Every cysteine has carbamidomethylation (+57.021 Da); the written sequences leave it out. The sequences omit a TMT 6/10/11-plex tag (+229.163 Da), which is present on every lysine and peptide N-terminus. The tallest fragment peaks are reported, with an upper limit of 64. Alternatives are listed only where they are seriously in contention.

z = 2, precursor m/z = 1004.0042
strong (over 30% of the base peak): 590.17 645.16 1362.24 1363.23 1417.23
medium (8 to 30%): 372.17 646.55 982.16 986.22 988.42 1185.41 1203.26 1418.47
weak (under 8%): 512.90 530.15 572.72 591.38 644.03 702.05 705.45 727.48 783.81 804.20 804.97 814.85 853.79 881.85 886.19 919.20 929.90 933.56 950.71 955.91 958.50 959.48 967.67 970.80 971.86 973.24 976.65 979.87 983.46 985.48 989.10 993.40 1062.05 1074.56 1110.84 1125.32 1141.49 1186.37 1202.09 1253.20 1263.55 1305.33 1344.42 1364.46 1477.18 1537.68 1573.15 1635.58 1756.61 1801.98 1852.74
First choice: AAGTDGPFQEVDGVASTR
Match confidence: 0.99
Modified residues: only the fixed ones
Calculated monoisotopic mass: 2005.9908 Da
Mass error: +1.5 ppm
Matched intensity: 62%
Bond coverage: 8 of 17
Source protein: Receptor-type tyrosine-protein phosphatase F (Ptprf, A2A8L5)
Protein positions: 356-373
Observed mass: 2005.994 Da
Fragment matches: 590.17: y6, 804.20: y8, 1305.33: y12, 1362.24: y13, 1635.58: y16, 853.79: y17++, 372.17: b2, 530.15: b4, 645.16: b5, 702.05: b6, 1074.56: b9, 1203.26: b10, 1417.23: b12, 1344.42: y13-H2O, 1185.41: b10-H2O, 1363.23: y13 13C

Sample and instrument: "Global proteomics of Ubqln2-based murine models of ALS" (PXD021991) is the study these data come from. The study covers Homo sapiens and Mus musculus. Digestion of the proteins employed trypsin. The experiment used CID for fragmentation. The fragment scans are low resolution (about ±0.5 m/z).